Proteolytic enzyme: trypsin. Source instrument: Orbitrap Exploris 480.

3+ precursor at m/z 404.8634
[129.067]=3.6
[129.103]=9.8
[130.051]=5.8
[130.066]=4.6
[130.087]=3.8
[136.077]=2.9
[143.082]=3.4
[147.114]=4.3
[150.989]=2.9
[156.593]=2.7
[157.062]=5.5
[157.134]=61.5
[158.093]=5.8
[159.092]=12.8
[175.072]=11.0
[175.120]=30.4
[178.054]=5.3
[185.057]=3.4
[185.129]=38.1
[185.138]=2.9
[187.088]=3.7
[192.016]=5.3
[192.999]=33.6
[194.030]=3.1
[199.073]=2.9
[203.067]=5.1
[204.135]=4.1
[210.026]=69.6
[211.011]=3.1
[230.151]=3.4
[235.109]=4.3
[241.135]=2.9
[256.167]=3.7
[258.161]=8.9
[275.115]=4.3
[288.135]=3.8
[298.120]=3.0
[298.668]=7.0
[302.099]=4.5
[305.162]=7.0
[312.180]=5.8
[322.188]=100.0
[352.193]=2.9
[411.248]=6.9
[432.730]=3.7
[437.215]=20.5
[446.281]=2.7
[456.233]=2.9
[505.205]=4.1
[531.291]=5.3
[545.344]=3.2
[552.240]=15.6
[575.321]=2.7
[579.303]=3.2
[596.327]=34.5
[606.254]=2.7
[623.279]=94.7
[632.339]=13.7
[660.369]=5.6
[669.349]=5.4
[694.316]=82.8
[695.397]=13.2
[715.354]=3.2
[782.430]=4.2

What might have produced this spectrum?
1) DSEWVGQVHR | 0.99

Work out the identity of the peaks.
175.120 y1 | 312.180 y2 | 156.593 y2^2 | 411.248 y3 | 596.327 y5 | 298.668 y5^2 | 695.397 y6 | 203.067 b2 | 158.093 y1-NH3 | 579.303 y5-NH3 | 432.730 y7-NH3^2 | 185.057 b2-H2O | 175.072 a2 | 159.092 Imm-W
Probable co-eluting peptide: LAADDFR (2+), giving 185.129 b2 | 256.167 b3 | 322.188 y2 | 437.215 y3 | 552.240 y4 | 623.279 y5 | 694.316 y6